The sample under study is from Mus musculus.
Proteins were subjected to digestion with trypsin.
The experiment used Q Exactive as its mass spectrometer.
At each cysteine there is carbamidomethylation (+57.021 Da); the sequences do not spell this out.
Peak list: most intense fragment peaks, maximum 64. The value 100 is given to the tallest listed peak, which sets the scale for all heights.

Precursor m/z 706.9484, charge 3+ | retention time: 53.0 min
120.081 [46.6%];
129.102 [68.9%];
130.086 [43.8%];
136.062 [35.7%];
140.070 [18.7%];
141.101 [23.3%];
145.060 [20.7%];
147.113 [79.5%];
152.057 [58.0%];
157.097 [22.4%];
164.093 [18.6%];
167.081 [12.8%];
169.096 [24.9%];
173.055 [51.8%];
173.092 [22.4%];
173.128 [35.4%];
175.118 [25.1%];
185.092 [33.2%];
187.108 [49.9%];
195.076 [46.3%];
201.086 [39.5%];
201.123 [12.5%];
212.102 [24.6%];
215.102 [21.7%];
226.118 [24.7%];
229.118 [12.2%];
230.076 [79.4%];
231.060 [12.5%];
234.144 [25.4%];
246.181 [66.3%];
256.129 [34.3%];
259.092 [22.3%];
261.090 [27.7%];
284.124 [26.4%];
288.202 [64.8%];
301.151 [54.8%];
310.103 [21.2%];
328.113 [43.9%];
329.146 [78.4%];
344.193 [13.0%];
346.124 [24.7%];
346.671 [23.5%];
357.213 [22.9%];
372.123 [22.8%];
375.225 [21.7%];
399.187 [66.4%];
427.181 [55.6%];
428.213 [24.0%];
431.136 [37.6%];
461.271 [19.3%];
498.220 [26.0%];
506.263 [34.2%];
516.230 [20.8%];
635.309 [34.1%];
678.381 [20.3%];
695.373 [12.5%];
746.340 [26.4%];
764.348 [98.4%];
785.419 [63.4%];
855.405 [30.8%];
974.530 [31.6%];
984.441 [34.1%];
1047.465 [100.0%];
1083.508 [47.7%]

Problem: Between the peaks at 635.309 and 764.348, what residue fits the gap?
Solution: Between the peaks lies a gap of 129.039, matching glutamate (E), for which the residue mass is 129.043.

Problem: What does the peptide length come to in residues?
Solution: Number of residues: 18.

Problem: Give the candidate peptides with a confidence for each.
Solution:
1. ETDVAEDDVDS[+79.9663]VEEMEVK (prob. 0.99)

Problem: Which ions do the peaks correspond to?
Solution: y1+ (147.113), y2+ (246.181), y3+ (375.225), y4+ (506.263), y5+ (635.309), y6+ (764.348), b3+ (346.124), b5+ (516.230), y1-H2O+ (129.102), y1-NH3+ (130.086), y3-H2O+ (357.213), y6-H2O+ (746.340), y9-H3PO4+ (1047.465), b3-H2O+ (328.113), b4-H2O+ (427.181), b5-H2O+ (498.220)